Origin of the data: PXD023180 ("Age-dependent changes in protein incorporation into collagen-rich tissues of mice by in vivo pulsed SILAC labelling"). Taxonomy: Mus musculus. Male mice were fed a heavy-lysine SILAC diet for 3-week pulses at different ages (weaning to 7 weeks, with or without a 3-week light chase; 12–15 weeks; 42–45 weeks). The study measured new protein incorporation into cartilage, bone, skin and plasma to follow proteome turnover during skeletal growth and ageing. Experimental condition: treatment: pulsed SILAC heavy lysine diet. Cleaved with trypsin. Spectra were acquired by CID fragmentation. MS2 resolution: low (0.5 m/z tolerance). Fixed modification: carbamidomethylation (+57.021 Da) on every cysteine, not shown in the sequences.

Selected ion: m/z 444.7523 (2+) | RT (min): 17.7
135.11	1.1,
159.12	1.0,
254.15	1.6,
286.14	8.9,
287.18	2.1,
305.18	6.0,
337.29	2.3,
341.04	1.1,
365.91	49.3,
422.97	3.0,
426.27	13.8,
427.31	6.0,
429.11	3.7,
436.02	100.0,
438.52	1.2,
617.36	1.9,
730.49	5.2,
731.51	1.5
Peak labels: no ion series assigned
Leading candidate: unknown
Observed mass: 887.490 Da